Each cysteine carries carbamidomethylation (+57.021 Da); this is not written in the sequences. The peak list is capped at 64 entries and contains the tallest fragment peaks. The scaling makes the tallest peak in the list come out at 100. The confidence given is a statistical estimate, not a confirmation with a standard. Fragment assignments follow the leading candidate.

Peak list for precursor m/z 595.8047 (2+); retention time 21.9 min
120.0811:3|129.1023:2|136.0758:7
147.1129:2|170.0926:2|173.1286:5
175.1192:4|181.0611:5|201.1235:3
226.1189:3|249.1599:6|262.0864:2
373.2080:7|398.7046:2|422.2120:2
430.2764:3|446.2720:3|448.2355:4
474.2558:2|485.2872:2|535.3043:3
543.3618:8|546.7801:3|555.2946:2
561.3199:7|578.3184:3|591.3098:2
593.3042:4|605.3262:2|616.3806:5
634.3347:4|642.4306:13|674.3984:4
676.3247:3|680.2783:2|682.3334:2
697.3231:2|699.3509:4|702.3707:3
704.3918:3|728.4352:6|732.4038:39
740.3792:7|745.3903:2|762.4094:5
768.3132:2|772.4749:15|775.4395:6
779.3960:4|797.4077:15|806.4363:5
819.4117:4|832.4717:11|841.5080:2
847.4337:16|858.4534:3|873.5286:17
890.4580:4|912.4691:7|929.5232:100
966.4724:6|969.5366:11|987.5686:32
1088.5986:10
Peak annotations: 175.12 is y1, 448.24 is y4, 561.32 is y5, 674.40 is y6, 775.44 is y7, 832.47 is y8, 929.52 is y9, 262.09 is b2
Best match: NM[Oxidation]PGTIIAMAR - firm, 99%
Formula: C49H87N15O15S2
Error: +0.1 ppm
Bond coverage: 7 of 10
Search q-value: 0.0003
Precursor neutral mass: 1189.595 Da
Order not shown by the fragments: N1-M2, A8-A10

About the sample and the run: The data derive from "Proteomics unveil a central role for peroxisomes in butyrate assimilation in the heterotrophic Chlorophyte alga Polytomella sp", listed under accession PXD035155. The sample is from Polytomella sp. SAG 198.80. The sample: strain: SAG 198.80; material: cells; medium: HBP medium with butyrate (1 gC/L); time: exponential growth phase. The enzyme used for digestion was trypsin. MS instrument: Q Exactive HF.